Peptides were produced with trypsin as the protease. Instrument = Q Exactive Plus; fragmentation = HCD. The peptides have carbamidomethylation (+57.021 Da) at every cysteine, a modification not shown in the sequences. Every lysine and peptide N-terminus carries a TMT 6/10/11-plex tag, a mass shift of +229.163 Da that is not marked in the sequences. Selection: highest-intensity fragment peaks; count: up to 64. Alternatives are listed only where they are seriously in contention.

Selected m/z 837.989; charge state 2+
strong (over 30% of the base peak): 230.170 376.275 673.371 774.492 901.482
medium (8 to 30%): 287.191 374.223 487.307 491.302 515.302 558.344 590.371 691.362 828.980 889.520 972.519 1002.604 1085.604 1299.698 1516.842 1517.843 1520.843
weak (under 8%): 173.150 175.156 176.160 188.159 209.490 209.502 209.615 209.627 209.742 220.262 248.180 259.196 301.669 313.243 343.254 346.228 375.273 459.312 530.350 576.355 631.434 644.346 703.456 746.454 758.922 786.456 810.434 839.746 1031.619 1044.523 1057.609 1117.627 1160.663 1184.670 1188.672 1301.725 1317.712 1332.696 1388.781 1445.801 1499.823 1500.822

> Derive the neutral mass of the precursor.
The value is 1673.963 Da, the product of (m/z − 1.00728) and 2.

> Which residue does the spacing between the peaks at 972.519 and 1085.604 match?
A residue mass of 113.084, that of leucine or isoleucine (L/I), matches the observed gap of 113.085.

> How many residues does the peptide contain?
A total of 12 residues.

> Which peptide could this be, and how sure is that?
GSLADLDAIVDK (0.99)

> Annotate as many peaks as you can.
230.170 (intact tag) | 259.196 (a_1) | 287.191 (b_1) | 346.228 (a_2) | 374.223 (b_2) | 376.275 (y_1) | 459.312 (a_3) | 487.307 (b_3) | 491.302 (y_2) | 530.350 (a_4) | 558.344 (b_4) | 590.371 (y_3) | 673.371 (b_5) | 703.456 (y_4) | 774.492 (y_5) | 786.456 (b_6) | 828.980 (precursor-H2O^2) | 889.520 (y_6) | 901.482 (b_7) | 972.519 (b_8) | 1002.604 (y_7) | 1057.609 (a_9) | 1085.604 (b_9) | 1117.627 (y_8) | 1184.670 (b_10) | 1188.672 (y_9) | 1299.698 (b_11) | 1388.781 (y_11)

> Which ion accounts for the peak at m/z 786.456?
m/z 786.456 is due to b_6, that is, the first 6 residues (GSLADL), charge 1+.

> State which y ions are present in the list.
y1, y2, y3, y4, y5, y6, y7, y8, y9 and y11.

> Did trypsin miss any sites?
There are none.